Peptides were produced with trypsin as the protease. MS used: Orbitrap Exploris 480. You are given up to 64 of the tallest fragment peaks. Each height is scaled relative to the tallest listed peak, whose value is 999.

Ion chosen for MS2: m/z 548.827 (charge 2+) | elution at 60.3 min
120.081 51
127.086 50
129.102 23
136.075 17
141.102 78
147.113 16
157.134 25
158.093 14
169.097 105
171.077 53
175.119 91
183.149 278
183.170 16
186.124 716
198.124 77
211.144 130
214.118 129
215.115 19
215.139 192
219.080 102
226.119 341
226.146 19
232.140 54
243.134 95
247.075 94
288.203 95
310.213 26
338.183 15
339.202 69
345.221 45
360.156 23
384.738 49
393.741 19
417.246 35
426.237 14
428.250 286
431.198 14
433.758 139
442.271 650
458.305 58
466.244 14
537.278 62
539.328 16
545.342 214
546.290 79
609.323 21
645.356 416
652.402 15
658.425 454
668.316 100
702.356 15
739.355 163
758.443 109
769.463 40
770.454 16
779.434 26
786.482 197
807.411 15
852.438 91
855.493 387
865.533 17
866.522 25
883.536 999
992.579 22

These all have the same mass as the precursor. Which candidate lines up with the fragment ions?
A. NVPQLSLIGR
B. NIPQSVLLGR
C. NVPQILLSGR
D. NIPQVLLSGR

Chosen: A (NVPQLSLIGR). For the b and y ions, the match counts are 11 for A, 4 for B, 9 for C and 3 for D.

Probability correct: 99%
Peak assignments:
* 175.119 = y1
* 232.140 = y2
* 345.221 = y3
* 458.305 = y4
* 545.342 = y5
* 658.425 = y6
* 786.482 = y7
* 393.741 = y7 2+
* 883.536 = y8
* 442.271 = y8 2+
* 214.118 = b2
* 158.093 = y1-NH3
* 215.115 = y2-NH3
* 769.463 = y7-NH3
* 384.738 = y7-H2O 2+
* 865.533 = y8-H2O
* 433.758 = y8-NH3 2+
* 186.124 = a2
* 198.124 = internal PQ-CO
* 226.119 = internal PQ
* 339.202 = internal PQL
* 426.237 = internal PQLS
* 652.402 = internal PQLSLI
Looks chimeric with: DMLAMAQYR (2+), giving b2 247.075, y2 338.183, b3 360.156, b4 431.198, y3 466.244, y4 537.278, y5 668.316, y6 739.355, y7 852.438